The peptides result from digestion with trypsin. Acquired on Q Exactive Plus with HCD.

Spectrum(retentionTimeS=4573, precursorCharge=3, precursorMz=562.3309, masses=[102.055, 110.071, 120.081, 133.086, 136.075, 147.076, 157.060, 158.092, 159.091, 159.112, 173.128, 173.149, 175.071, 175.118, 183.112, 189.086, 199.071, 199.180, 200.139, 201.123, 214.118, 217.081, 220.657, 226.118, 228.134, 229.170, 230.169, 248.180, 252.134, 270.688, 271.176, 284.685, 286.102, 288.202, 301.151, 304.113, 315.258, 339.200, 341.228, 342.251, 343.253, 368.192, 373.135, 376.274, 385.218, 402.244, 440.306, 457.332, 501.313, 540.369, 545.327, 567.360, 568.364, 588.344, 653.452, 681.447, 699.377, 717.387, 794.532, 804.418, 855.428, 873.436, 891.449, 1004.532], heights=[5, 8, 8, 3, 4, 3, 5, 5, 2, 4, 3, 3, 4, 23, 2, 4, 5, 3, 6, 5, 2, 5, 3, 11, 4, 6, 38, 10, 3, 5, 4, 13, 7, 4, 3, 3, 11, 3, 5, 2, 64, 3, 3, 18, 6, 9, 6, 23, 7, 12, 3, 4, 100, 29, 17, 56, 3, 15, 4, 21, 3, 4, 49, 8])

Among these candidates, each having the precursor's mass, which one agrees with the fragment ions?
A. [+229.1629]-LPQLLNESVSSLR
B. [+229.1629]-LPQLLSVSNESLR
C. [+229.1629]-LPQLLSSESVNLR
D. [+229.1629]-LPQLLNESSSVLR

C = [+229.1629]-LPQLLSSESVNLR. Matched b and y ions stand at 9 for A, 10 for B, 14 for C and 9 for D.

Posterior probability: 99%
Interpreted peaks: 102.055 is imm(E); 147.076 is SS-CO internal; 157.060 is SS-H2O internal; 158.092 is y1-NH3; 173.128 is LS-CO internal; 175.071 is SS internal; 175.118 is y1; 183.112 is LS-H2O internal; 189.086 is SE-CO internal; 199.071 is SE-H2O internal; 200.139 is NL-CO internal; 201.123 is LS internal; 214.118 is VN internal; 217.081 is SE internal; 226.118 is PQ internal; 228.134 is NL internal; 230.169 is whole tag; 271.176 is y2-NH3; 286.102 is SSE-H2O internal; 288.202 is y2; 301.151 is SVN internal; 304.113 is SSE internal; 315.258 is a1; 339.200 is PQL internal; 343.253 is b1; 385.218 is y3-NH3; 402.244 is y3; 440.306 is b2; 501.313 is y4; 540.369 is a3; 568.364 is b3; 588.344 is y5; 653.452 is a4; 681.447 is b4; 699.377 is y6-H2O; 717.387 is y6; 794.532 is b5; 804.418 is y7; 873.436 is y8-H2O; 891.449 is y8; 1004.532 is y9